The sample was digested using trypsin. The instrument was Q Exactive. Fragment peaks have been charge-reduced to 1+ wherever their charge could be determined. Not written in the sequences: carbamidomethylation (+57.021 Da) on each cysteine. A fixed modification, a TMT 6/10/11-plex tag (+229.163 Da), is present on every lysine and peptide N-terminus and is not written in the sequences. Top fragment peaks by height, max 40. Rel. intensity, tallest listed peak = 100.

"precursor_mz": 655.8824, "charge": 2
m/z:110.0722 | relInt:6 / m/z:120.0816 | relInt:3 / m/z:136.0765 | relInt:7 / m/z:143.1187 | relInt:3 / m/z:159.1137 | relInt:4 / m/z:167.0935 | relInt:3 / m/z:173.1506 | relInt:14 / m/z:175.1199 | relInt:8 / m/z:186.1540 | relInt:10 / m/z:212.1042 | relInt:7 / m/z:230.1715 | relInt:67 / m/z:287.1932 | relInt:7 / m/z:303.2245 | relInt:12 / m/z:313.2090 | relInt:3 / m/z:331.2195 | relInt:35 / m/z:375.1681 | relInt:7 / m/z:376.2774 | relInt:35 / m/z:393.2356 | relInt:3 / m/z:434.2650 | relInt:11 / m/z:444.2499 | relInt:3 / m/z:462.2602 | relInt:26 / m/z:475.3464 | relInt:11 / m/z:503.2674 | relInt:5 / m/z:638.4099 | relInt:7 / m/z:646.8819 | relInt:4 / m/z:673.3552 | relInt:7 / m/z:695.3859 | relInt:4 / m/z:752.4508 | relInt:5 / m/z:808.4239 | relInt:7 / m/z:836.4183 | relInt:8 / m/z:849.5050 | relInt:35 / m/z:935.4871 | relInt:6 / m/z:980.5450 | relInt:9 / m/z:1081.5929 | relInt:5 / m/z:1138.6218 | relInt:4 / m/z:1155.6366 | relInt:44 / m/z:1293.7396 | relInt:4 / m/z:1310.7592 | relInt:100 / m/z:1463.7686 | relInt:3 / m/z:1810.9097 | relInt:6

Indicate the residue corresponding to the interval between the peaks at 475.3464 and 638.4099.
Here the gap is 163.0635, a match for tyrosine (Y) with its residue mass of 163.0633.

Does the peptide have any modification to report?
No.

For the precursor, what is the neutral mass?
M = (m/z − 1.00728) × 2 = 1309.750 Da.

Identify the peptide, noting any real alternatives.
{"TMPNYVK": "near certain"}

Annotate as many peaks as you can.
1310.7592 precursor, 230.1715 whole tag, 331.2195 b1, 849.5050 y5, 376.2774 y1, 462.2602 b2, 303.2245 a1, 475.3464 y2, 434.2650 a2, 980.5450 y6, 836.4183 b5, 638.4099 y3, 673.3552 b4, 375.1681 int(PNY), 212.1042 int(PN), 808.4239 a5, 136.0765 Imm-Y, 935.4871 b6, 752.4508 y4, 646.8819 precursor-H2O++, 444.2499 b2-H2O

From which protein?
hydroxymethylglutaryl-CoA lyase (H16_A0186, Q0KF83), residues 2 to 8.

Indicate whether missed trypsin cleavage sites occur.
Zero missed sites.

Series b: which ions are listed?
b1, b2, b4, b5 and b6.

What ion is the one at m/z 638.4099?
The peak at m/z 638.4099 is assigned to y3, which represents the last 3 residues (YVK), charge 1+.